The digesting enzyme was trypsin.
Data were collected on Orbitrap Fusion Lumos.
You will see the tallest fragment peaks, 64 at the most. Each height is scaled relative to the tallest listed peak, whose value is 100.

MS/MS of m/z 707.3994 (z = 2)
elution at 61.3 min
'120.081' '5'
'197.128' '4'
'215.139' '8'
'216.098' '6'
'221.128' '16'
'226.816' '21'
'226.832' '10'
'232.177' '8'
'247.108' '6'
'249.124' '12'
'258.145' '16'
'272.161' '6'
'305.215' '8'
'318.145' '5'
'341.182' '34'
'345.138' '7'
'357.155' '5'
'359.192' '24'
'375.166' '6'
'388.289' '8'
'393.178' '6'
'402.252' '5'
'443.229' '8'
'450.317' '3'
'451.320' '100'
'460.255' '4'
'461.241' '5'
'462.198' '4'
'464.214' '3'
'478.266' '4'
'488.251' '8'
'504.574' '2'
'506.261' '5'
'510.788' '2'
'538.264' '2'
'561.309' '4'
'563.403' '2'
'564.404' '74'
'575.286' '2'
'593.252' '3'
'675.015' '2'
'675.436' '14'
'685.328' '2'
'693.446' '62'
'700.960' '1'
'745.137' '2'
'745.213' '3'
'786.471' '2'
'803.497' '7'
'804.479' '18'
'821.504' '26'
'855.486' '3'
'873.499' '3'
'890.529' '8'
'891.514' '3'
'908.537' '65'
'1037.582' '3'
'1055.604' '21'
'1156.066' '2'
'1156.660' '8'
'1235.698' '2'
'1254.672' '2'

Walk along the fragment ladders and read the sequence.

With m/z 707.3994 and charge 2+, the precursor has a neutral mass of 1412.784 Da.

The y ions, taken from the C-terminus, build up from water plus a proton (19.018):
y1 451.320: +432.302 = K(+304.21)
y2 564.404: +113.084 = L/I
y3 693.446: +129.042 = E
y4 821.504: +128.058 = Q
y5 908.537: +87.033 = S
y6 1055.604: +147.067 = F
y7 1156.660: +101.056 = T
From the last y ion up to MH+: 257.13 = possibly A + W, or R + T (order not shown)

b ions, from the N-terminus, starting at a proton (1.007):
b? 258.145: +257.138 = possibly R + T (order not shown)
b? 359.192: +101.047 = T
b? 506.261: +147.069 = F

These singly charged ions give only part of the sequence: [257.138]TFSQELK[+304.2071]. Any L could be I.

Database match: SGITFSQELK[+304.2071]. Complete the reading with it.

- SGI: calculated 257.138, observed 257.138
Its calculated mass is 1412.784 Da, and the precursor gives 1412.784.

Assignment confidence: 0.99
Assignments: 451.320 y1; 564.404 y2; 908.537 y5; 693.446 y3; 341.182 b4-18; 821.504 y4; 359.192 b4; 1055.604 y6; 804.479 y4-17; 221.128 int. TF-28; 258.145 b3; 675.436 y3-18; 249.124 int. TF; 305.215 tag ion; 215.139 int. IT; 1156.660 y7; 890.529 y5-18; 488.251 b5-18; 345.138 int. SQE; 803.497 y4-18; 272.161 int. GIT; 216.098 int. SQ; 120.081 F immonium; 506.261 b5; 197.128 int. IT-18; 478.266 a5; 891.514 y5-17; 464.214 int. TFSQ; 575.286 b6-18